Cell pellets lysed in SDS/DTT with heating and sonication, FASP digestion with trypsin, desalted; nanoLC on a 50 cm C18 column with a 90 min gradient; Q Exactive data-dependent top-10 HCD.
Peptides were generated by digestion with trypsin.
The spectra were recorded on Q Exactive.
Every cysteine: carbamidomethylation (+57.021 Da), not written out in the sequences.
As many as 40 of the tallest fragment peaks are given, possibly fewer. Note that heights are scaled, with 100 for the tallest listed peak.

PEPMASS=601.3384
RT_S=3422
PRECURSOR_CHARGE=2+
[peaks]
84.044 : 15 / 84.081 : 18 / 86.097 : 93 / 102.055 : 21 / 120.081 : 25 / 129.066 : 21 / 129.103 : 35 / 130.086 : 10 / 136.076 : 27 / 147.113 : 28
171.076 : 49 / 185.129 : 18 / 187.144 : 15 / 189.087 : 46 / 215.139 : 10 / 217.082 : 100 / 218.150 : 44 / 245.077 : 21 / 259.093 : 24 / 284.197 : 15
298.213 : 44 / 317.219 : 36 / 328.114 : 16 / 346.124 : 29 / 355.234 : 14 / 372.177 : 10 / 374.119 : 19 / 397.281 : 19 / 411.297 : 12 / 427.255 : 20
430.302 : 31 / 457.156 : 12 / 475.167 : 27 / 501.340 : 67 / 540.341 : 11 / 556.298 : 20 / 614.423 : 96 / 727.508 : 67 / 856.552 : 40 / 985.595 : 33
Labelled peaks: {"147.11": "y1 +K", "218.15": "y2 +A", "317.22": "y3 +V", "430.30": "y4 +L", "501.34": "y5 +A", "614.42": "y6 +I", "727.51": "y7 +I", "856.55": "y8 +E", "985.60": "y9 +E", "217.08": "b2 +TD", "346.12": "b3 +E", "475.17": "b4 +E", "129.10": "y1-H2O", "130.09": "y1-NH3", "328.11": "b3-H2O", "457.16": "b4-H2O", "189.09": "a2", "185.13": "internal IA", "245.08": "internal DE", "259.09": "internal EE", "284.20": "internal ALV", "298.21": "internal IIA", "355.23": "internal ALVA", "372.18": "internal EEI", "374.12": "internal DEE", "397.28": "internal IALV", "411.30": "internal IIAL", "427.26": "internal EIIA", "84.04": "immonium E-H2O", "84.08": "immonium K-NH3", "86.10": "immonium L/I", "102.06": "immonium E"}
Candidate sequences:
#1 TDEEIIALVAK	0.99
Molecular formula: C53H92N12O19
Precursor mass error: +1.7 ppm
Matched intensity: 86%
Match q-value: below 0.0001